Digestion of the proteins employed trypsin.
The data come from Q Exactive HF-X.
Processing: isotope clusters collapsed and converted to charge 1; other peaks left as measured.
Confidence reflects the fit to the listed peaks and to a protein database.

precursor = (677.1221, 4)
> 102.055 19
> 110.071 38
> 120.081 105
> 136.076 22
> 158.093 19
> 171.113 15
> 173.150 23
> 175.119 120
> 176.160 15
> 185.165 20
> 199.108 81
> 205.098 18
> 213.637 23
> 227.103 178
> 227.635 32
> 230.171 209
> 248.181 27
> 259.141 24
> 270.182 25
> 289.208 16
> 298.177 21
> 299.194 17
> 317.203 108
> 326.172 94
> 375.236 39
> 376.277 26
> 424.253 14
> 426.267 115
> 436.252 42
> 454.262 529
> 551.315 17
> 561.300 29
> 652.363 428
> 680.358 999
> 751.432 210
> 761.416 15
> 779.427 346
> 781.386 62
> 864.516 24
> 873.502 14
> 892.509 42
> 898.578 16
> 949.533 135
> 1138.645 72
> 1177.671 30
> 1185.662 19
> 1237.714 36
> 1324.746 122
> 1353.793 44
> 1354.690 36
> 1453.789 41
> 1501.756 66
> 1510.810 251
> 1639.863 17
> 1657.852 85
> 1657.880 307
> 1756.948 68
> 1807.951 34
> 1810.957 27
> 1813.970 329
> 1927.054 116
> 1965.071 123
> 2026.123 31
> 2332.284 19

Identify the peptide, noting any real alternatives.
[+229.1629]-SHPEVIGVFGESVK[+229.1629]GYGEVTR
How sure: near certain, 99%

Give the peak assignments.
  102.055 immonium E
  110.071 immonium H
  120.081 immonium F
  136.076 immonium Y
  158.093 y1-NH3
  171.113 int IG
  175.119 y1
  199.108 int PE-CO
  205.098 int FG
  227.103 int PE
  227.635 b2++
  230.171 whole tag
  259.141 y2-NH3
  270.182 int VIG
  289.208 a1
  317.203 b1
  326.172 int PEV
  375.236 y3
  426.267 a2
  436.252 b2-H2O
  454.262 b2
  551.315 b3
  561.300 y5
  652.363 a4
  680.358 b4
  751.432 a5
  761.416 b5-H2O
  779.427 b5
  781.386 y7
  864.516 a6
  892.509 b6
  949.533 b7
  1138.645 y8
  1237.714 y9
  1324.746 y10
  1453.789 y11
  1510.810 y12
  1639.863 y13-H2O
  1657.880 y13
  1756.948 y14
  1813.970 y15
  1927.054 y16
  2026.123 y17

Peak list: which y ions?
y1, y3, y5, y7, y8, y9, y10, y11, y12, y13, y14, y15, y16 and y17.

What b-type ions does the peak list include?
b1, b2, b3, b4, b5, b6 and b7.

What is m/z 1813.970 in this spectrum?
The ion observed at m/z 1813.970 is y15. It represents the last 15 residues (GVFGESVKGYGEVTR), charge 1+.

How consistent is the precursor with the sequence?
Against the calculated m/z of 677.1220, the error is +0.1 ppm.